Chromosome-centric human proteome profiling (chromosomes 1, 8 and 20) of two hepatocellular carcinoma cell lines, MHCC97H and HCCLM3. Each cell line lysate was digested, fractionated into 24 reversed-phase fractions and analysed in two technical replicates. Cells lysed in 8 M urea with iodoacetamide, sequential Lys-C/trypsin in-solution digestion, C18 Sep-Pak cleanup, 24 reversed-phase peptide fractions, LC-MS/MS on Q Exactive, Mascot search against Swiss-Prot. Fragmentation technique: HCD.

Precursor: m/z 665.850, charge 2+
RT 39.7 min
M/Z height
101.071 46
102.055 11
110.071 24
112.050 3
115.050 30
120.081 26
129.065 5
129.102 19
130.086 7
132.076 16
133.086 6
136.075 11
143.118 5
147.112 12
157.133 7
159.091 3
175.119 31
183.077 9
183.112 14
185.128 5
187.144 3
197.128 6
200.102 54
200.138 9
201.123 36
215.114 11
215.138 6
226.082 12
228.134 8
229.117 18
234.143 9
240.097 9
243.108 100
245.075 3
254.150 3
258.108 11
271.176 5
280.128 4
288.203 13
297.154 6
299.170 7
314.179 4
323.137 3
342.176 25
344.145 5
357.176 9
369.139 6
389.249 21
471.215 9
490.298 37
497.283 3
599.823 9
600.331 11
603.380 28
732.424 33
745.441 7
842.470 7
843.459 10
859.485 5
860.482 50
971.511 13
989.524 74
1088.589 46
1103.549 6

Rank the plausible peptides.
(carb)-AQVEQELTTLR
Confidence in the match: 99%

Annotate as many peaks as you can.
mz,ion
101.071,imm. Q
102.055,imm. E
115.050,b1
175.119,y1
187.144,int(LT-CO)
197.128,int(LT-H2O)
200.138,int(QV-CO)
201.123,int(VE-CO)
215.114,a2
215.138,int(LT)
226.082,b2-NH3
228.134,int(QV)
229.117,int(VE)
240.097,int(EQ-H2O)
243.108,b2
258.108,int(EQ)
271.176,y2-NH3
288.203,y2
314.179,a3
342.176,b3
357.176,int(QVE)
389.249,y3
471.215,b4
490.298,y4
599.823,y10-H2O^2+
603.380,y5
732.424,y6
842.470,y7-H2O
843.459,y7-NH3
860.482,y7
971.511,y8-H2O
989.524,y8
1088.589,y9

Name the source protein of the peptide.
Plectin (PLEC, Q15149), residues 2319 to 2329.

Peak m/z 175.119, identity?
The ion observed at m/z 175.119 is y1. It represents the last residue (R), charge 1+.